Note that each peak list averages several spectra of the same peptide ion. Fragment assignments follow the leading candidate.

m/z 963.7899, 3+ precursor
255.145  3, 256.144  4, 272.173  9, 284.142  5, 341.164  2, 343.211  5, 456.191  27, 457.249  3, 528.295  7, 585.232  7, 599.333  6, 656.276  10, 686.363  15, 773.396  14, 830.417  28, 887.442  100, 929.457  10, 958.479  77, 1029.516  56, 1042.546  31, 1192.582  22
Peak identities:
272.173  y2 +PR
343.211  y3 +A
528.295  y5 +AN
599.333  y6 +A
686.363  y7 +S
773.396  y8 +S
830.417  y9 +G
887.442  y10 +G
958.479  y11 +A
1029.516  y12 +A
1192.582  y13 +Y
929.457  b8
1042.546  b9 +L
255.145  y2-NH3
256.144  internal-PW-CO
284.142  internal-PW
341.164  internal-PWG
456.191  internal-PWGD
585.232  internal-PWGDE
656.276  internal-PWGDEA
Rank 1: GDNQSWKILPWGDEAYAAGGSSAANAPR (99%)
Mods: none | Elemental formula: C126H185N37O42 | Calculated mass: 2888.3478 Da | Explained intensity: 99% | Bond coverage: 13 of 27 | Residues whose order the peaks leave open: G1-I8, P10-A15, A24-N25, P27-R28

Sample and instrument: The sample is from Zea mays. Spectra were acquired by CID fragmentation.